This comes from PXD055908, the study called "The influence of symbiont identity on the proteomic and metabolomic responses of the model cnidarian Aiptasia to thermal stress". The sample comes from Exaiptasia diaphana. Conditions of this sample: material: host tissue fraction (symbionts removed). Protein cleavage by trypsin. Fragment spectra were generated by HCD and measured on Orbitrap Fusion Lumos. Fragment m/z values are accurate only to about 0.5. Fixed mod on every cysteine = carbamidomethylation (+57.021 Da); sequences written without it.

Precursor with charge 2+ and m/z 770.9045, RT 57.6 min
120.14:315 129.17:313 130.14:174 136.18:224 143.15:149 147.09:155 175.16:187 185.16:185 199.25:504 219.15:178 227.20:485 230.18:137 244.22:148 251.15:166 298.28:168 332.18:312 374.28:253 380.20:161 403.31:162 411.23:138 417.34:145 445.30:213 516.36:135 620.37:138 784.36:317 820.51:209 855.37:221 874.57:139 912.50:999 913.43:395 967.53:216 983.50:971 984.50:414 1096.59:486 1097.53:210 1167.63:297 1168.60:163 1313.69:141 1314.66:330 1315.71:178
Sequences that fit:
  ILFALAGASYTEER - 99%
Elemental formula: C70H109N17O22; Monoisotopic mass: 1539.7933 Da; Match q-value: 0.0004
Ion assignments:
Imm-F	120.14
Imm-Y	136.18
y1	175.16
a2	199.25
b2	227.20
b3	374.28
a4	417.34
b4	445.30
y4-H2O	516.36
y6	784.36
y7	855.37
y8	912.50
y8 isotope	913.43
y9	983.50
y9 isotope	984.50
y10	1096.59
y10 isotope	1097.53
y11	1167.63
y11 isotope	1168.60
y12	1314.66
y12 isotope	1315.71